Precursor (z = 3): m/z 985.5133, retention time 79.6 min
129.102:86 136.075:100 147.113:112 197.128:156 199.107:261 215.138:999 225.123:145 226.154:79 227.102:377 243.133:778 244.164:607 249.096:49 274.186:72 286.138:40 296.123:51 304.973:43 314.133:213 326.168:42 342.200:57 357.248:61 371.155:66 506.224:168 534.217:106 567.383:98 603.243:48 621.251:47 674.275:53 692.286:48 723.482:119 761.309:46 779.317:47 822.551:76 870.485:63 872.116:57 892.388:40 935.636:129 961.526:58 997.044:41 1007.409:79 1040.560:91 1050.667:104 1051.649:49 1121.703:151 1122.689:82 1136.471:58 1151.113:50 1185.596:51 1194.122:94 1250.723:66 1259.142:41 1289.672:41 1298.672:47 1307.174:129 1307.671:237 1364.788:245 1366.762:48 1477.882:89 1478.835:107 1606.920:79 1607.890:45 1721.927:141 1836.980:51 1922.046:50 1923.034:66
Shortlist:
1) EIVPESGYSASIDEINEADLVRPLLPK | 99%
Modified residues: none
Elemental formula: C131H212N32O45
Calculated monoisotopic mass: 2953.5284 Da
Precursor mass error: -3.5 ppm
Explained intensity: 81%
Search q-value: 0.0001
Precursor neutral mass: 2953.518 Da
Stretches of unproven order: E1-I2, P4-E5, S6-Y8, S11-I12, P23-L24
Assignments:
129.102 86 y1-H2O
136.075 100 immonium Y
147.113 112 y1
197.128 156 int(VP)
199.107 261 int(PE-CO)
215.138 999 a2
225.123 145 b2-H2O
226.154 79 y2-H2O
227.102 377 int(PE)
243.133 778 b2
244.164 607 y2
249.096 49 ?
274.186 72 ?
286.138 40 ?
296.123 51 int(PES-H2O)
304.973 43 ?
314.133 213 int(PES)
326.168 42 int(VPE)
342.200 57 b3
357.248 61 y3
371.155 66 int(PESG)
506.224 168 ?
534.217 106 int(PESGY)
567.383 98 y5
603.243 48 ?
621.251 47 int(PESGYS)
674.275 53 ?
692.286 48 ?
723.482 119 y6
761.309 46 ?
779.317 47 ?
822.551 76 y7
870.485 63 ?
872.116 57 ?
892.388 40 ?
935.636 129 y8
961.526 58 y17^2+
997.044 41 y18^2+
1007.409 79 ?
1040.560 91 y19^2+
1050.667 104 y9
1051.649 49 ?
1121.703 151 y10
1122.689 82 ?
1136.471 58 ?
1151.113 50 ?
1185.596 51 ?
1194.122 94 y22^2+
1250.723 66 y11
1259.142 41 ?
1289.672 41 ?
1298.672 47 y24-NH3^2+
1307.174 129 y24^2+
1307.671 237 y24^2+ isotope
1364.788 245 y12
1366.762 48 ?
1477.882 89 y13
1478.835 107 ?
1606.920 79 y14
1607.890 45 ?
1721.927 141 y15
1836.980 51 ?
1922.046 50 y17
1923.034 66 y17 isotope

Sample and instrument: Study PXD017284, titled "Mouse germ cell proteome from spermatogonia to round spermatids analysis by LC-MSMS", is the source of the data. The origin of the sample is Mus musculus. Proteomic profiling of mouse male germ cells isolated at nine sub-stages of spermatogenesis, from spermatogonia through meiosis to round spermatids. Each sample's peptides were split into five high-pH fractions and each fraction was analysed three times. Recorded for this sample: material: male germ cells; fraction: fraction 2. The proteins underwent trypsin digestion. Run on Q Exactive HF, fragmented with HCD.